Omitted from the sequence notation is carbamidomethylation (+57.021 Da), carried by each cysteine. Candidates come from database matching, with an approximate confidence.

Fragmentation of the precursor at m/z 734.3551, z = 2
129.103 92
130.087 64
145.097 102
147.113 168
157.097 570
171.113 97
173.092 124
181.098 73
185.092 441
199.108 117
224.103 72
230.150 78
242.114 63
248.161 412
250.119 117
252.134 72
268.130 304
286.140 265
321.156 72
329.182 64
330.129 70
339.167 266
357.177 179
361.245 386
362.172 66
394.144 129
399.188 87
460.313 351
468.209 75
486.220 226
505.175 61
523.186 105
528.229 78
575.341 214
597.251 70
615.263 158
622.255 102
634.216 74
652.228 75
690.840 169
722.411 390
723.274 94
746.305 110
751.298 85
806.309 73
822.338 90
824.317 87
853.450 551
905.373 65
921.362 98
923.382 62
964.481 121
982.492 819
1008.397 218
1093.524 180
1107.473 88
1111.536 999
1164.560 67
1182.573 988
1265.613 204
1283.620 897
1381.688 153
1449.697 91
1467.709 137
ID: SPTAEEMFDVLTK
Est. probability: 99%
Mods: none; Elemental formula: C64H102N14O23S; Calculated mass: 1466.6963 Da; Share of listed intensity explained: 88%; Cleavages seen: 12 of 12; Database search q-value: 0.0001; Protein match: Transcription elongation factor SPT6 (LOC113502227, A0A7E5WFP0); Residues: 1141-1153; Protein's organism: Trichoplusia ni; Precursor neutral mass: 1466.696 Da
Fragment annotation: 129.103 (y1-H2O+), 130.087 (y1-NH3+), 145.097 (int. TA-CO), 147.113 (y1+), 157.097 (a2+), 171.113 (int. PT-CO), 173.092 (int. TA), 181.098 (int. PT-H2O), 185.092 (b2+), 199.108 (int. PT), 230.150 (y2-H2O+), 248.161 (y2+), 268.130 (b3-H2O+), 286.140 (b3+), 329.182 (a4+), 330.129 (int. AEE), 339.167 (b4-H2O+), 357.177 (b4+), 361.245 (y3+), 362.172 (int. FDV), 394.144 (int. MFD), 399.188 (int. PTAE), 460.313 (y4+), 468.209 (b5-H2O+), 486.220 (b5+), 523.186 (int. EMFD), 528.229 (int. PTAEE), 575.341 (y5+), 597.251 (b6-H2O+), 615.263 (b6+), 690.840 (y12++), 722.411 (y6+), 746.305 (b7+), 853.450 (y7+), 964.481 (y8-H2O+), 982.492 (y8+), 1008.397 (b9+), 1093.524 (y9-H2O+), 1107.473 (b10+), 1111.536 (y9+), 1164.560 (y10-H2O+), 1182.573 (y10+), 1265.613 (y11-H2O+), 1283.620 (y11+), 1467.709 (precursor+)

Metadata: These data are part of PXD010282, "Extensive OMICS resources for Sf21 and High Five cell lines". Species in the dataset: Spodoptera frugiperda and Trichoplusia ni. Digestion was done with trypsin. The software merged each recognised isotope cluster into one peak at charge 1.